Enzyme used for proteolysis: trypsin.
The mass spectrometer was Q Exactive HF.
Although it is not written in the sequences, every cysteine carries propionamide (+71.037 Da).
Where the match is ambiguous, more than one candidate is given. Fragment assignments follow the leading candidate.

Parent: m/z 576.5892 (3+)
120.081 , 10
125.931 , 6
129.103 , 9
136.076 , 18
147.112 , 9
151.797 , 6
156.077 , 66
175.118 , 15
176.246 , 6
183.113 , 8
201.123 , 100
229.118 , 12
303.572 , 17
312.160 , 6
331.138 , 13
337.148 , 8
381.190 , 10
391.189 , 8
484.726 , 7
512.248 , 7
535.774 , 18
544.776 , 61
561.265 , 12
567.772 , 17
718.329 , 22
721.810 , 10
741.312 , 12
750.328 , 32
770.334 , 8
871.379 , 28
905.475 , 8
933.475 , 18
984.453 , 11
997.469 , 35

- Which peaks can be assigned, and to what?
  136.076 Y immonium, 175.118 y1, 201.123 a2, 229.118 b2, 391.189 y3, 561.265 y9^2, 718.329 y13-CH4SO^2, 721.810 y12^2, 741.312 y13-H2O^2, 750.328 y13^2, 770.334 y6, 871.379 y7, 984.453 y8

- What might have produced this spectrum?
  DLGSM(+15.99)SHLTSYETDR
Estimated probability: 0.99

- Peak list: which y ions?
  y1, y3, y6, y7, y8, y9, y12 and y13.

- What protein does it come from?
  Ubiquinone biosynthesis monooxygenase COQ6, mitochondrial (COQ6, Q2KIL4), residues 403 to 417.